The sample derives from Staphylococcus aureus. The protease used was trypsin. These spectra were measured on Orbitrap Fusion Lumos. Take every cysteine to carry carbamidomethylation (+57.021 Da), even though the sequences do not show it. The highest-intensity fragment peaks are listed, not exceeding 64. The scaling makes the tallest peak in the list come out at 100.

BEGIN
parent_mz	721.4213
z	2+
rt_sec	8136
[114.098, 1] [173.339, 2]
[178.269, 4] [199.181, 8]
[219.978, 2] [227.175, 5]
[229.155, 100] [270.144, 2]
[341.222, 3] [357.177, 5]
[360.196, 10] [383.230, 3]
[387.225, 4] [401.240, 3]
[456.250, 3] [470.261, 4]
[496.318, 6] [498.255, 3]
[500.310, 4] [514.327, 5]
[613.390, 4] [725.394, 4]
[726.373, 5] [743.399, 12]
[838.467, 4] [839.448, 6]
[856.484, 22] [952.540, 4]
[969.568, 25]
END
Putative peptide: IISSLVENIIMPL 0.99
Molecular formula: C66H116N14O19S
Matched intensity: 84%
Bond coverage: 8 of 12
Protein's organism: Staphylococcus aureus
Termini: one end was not made by the enzyme
Residues the ladder does not order: E7-N8, P12-L13
Fragment ions: 199.18 is a2; 227.18 is b2; 229.16 is y2; 341.22 is int NII; 357.18 is int ENI; 360.20 is y3; 383.23 is b4-H2O; 387.23 is int SSLV; 401.24 is b4; 470.26 is int ENII; 496.32 is b5-H2O; 514.33 is b5; 613.39 is b6; 838.47 is b8-H2O; 839.45 is b8-NH3; 856.48 is b8; 952.54 is b9-NH3; 969.57 is b9